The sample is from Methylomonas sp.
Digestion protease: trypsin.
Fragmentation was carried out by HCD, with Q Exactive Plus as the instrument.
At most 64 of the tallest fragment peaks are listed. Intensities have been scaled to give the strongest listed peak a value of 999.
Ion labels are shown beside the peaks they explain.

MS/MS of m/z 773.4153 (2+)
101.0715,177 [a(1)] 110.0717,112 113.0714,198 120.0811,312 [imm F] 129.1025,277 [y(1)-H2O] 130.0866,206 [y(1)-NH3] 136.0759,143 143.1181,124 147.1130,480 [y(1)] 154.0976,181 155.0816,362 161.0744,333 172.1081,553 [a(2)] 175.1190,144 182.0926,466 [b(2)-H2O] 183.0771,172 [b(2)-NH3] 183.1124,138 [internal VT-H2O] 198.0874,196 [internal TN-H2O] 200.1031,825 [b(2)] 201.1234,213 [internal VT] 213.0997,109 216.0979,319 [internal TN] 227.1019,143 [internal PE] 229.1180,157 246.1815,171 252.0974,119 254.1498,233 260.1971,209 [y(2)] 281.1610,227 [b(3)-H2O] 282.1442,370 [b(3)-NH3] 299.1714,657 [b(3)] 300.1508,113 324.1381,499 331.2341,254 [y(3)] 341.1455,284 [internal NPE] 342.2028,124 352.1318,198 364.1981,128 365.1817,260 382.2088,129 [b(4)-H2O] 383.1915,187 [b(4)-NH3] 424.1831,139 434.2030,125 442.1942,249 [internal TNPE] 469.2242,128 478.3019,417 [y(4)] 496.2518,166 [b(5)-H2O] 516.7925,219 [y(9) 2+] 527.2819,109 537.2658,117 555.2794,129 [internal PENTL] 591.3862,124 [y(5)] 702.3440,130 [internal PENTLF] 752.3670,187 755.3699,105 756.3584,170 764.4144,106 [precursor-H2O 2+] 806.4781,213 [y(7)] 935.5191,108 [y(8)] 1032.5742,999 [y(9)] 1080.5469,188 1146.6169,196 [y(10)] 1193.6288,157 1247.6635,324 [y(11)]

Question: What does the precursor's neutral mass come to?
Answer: 1544.816 Da, calculated as (m/z − 1.00728) × 2.

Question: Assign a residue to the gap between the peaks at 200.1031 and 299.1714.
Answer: The residue matching the gap of 99.0683 is valine (V), residue mass 99.0684.

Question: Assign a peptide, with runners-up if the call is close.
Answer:
1. QAVTNPENTLFAIK, probability 99%

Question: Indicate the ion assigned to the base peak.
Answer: The m/z 1032.5742 peak is y(9), meaning the last 9 residues (PENTLFAIK), charge 1+.

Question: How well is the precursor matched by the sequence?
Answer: The expected m/z is 773.4172, making the error -2.5 ppm.

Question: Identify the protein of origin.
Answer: Chaperone protein DnaK (dnaK, A0A177M6J1, Methylomonas methanica), residues 57 to 70; number of other genes with the same peptide: 1.